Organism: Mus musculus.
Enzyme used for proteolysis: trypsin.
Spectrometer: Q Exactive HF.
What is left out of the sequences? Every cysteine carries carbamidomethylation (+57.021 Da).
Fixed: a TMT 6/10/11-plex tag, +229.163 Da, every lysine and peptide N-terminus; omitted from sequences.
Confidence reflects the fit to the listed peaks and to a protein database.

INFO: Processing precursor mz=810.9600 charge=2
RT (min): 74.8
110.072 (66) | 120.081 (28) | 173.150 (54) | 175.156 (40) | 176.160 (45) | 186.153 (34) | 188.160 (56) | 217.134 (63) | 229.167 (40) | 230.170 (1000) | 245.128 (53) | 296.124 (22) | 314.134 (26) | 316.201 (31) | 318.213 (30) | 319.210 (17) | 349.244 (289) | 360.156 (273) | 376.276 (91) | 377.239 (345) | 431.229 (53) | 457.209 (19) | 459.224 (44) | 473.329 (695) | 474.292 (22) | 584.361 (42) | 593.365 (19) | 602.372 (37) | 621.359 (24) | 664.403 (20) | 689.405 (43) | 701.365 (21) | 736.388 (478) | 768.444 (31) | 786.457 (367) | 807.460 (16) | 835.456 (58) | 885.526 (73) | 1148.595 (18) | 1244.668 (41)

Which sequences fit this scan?
FPFDVPSEPK
Assignment confidence: 99%

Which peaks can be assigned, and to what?
120.081 immonium F, 217.134 internal PF-CO, 230.170 cleaved tag, 245.128 internal PF, 296.124 internal PSE-H2O, 314.134 internal PSE, 349.244 a1+, 360.156 internal PFD, 376.276 y1+, 377.239 b1+, 459.224 internal PFDV, 473.329 y2+, 474.292 b2+, 584.361 y3-H2O+, 593.365 a3+, 602.372 y3+, 621.359 b3+, 689.405 y4+, 736.388 b4+, 768.444 y5-H2O+, 786.457 y5+, 807.460 a5+, 835.456 b5+, 885.526 y6+, 1244.668 y9+

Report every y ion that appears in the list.
y1, y2, y3, y4, y5, y6 and y9.

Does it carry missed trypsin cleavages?
No missed cleavages.

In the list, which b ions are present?
b1, b2, b3, b4 and b5.